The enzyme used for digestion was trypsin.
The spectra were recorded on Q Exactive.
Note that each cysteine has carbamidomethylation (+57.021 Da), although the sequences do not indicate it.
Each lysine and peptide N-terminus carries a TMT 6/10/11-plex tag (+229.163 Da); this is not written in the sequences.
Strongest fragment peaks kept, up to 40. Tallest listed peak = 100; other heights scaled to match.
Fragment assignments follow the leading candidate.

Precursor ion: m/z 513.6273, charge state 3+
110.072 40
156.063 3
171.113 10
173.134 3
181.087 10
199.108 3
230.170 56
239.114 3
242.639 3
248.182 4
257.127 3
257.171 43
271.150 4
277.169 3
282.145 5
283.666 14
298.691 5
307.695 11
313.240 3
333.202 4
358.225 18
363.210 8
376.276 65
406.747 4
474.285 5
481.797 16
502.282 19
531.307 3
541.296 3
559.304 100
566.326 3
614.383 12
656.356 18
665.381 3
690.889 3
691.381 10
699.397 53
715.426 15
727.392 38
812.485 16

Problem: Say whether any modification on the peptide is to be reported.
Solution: None to report.

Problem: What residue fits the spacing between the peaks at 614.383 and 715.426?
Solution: The difference is 101.043, which corresponds to threonine (T), residue mass 101.048.

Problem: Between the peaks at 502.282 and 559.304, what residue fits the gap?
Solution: The spacing of 57.022 matches glycine (G), whose residue mass is 57.021.

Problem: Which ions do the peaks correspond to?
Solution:
y1: 376.276
y2(2+): 257.171
y3: 614.383
y3(2+): 307.695
y4: 715.426
y5: 812.485
y5(2+): 406.747
b1: 358.225
b3: 502.282
b4: 559.304
b5: 656.356
b6: 727.392
y3-18(2+): 298.691
b4-18: 541.296
a3: 474.285
a4: 531.307
a6: 699.397
internal PT-28: 171.113
internal PT: 199.108
internal TH: 239.114
imm H: 110.072
tag ion: 230.170

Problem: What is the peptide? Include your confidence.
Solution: QGSGPAPTTHK - very high, 99%

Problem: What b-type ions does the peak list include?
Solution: b1, b3, b4, b5 and b6.

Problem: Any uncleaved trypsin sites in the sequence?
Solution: Missed cleavages: none.